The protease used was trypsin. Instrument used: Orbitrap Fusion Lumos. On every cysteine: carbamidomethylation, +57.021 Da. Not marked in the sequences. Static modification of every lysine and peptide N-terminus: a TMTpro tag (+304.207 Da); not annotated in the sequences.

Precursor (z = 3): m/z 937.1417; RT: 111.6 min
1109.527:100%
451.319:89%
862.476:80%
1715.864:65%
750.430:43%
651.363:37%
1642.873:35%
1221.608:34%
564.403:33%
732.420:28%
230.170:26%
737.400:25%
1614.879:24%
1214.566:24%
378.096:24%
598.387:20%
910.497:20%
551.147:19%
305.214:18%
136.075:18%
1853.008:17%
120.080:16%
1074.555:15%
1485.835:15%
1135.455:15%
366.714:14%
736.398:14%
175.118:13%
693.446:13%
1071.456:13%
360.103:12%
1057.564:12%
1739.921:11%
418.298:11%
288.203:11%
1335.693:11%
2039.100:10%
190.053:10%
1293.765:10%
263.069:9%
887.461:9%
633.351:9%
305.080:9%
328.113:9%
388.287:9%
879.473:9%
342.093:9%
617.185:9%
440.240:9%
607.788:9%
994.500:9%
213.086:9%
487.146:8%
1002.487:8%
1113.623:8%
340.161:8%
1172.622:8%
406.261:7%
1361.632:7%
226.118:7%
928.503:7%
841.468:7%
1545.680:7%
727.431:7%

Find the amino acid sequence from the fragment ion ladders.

The precursor ion at m/z 937.1417 carries charge 3+, so its neutral mass is 2808.403 Da.

y series read C-terminus first; origin at water plus a proton (19.018):
y1 451.319: +432.301 = K(+304.21)
y2 598.387: +147.068 = F
y3 727.431: +129.044 = E
y4 887.461: +160.030 = C(+57.02)
y5 1002.487: +115.026 = D
y7 1214.566: +212.079 = possibly D + P
y8 1361.632: +147.066 = F
Remaining mass between the last y ion and MH+: 1447.78 = a gap, not read here

The b series goes from the N-terminus, and its starting value is a proton (1.007):
b1 406.261: +405.254 = T with the terminal +304.21
b? 651.363: +245.102 = possibly M + N
b? 750.430: +99.067 = V
b? 879.473: +129.043 = E
b? 994.500: +115.027 = D
b? 1109.527: +115.027 = D
b? 1335.693: +226.166 = a mass that would fit L/I + L/I

Between the cleavages of b 1335.693 and y 1361.632, by the precursor mass: 113.09 = L/I

That gives T[245.102 Da]VEDD[226.166 Da]LF[212.079 Da]DCEFK; these steps do not settle the rest. Each L may be isoleucine.

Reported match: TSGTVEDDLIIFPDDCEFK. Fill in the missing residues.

245.102: SGT, 245.101 by calculation
226.166: LI, 226.168 by calculation
212.079: PD, 212.080 by calculation
Whole peptide: calculated 2808.402 Da, measured 2808.403.

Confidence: 99%
Peaks accounted for:
mz,ion
120.080,immonium F
305.214,cleaved tag
328.113,int(PDD)
342.093,int(EDD-18)
360.103,int(EDD)
406.261,b1
451.319,y1
598.387,y2
607.788,y7^2
617.185,int(PDDCE)
633.351,b4-18
651.363,b4
727.431,y3
732.420,b5-18
750.430,b5
879.473,b6
887.461,y4
994.500,b7
1002.487,y5
1109.527,b8
1214.566,y7
1335.693,b10
1361.632,y8